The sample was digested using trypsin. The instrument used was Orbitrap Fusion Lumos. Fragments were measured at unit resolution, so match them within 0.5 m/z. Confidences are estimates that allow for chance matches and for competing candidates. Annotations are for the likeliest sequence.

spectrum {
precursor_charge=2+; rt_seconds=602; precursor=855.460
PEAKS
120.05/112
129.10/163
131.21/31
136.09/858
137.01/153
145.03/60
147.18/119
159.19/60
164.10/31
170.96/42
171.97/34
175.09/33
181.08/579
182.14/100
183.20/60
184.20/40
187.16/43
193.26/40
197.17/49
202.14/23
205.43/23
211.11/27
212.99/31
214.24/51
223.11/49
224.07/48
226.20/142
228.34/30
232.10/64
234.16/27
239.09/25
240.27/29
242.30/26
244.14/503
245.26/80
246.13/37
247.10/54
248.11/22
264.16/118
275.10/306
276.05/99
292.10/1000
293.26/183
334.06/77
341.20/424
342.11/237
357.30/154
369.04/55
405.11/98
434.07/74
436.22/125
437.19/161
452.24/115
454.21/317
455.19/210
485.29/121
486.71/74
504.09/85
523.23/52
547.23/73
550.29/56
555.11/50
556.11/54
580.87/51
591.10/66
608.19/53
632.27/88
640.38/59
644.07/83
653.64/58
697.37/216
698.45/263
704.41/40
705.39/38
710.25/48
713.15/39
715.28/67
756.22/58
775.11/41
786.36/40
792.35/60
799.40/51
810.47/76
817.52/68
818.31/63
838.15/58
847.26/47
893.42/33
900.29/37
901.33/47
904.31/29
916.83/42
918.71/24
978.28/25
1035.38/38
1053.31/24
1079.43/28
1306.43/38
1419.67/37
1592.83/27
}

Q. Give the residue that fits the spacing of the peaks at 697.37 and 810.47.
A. The interval measures 113.10 and matches leucine or isoleucine (L/I), residue mass 113.08.

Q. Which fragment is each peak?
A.
m/z 147.18: y1 +K
m/z 244.14: y2 +P
m/z 357.30: y3 +L
m/z 485.29: y4 +K
m/z 697.37: y6 +PD
m/z 810.47: y7 +L
m/z 292.10: b2 +YQ
m/z 405.11: b3 +L
m/z 900.29: b8
m/z 129.10: y1-H2O
m/z 226.20: y2-H2O
m/z 275.10: b2-NH3
m/z 632.27: b6-H2O
m/z 264.16: a2

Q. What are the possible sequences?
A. {"YQLGSTSYLPDKLPK": "99%"}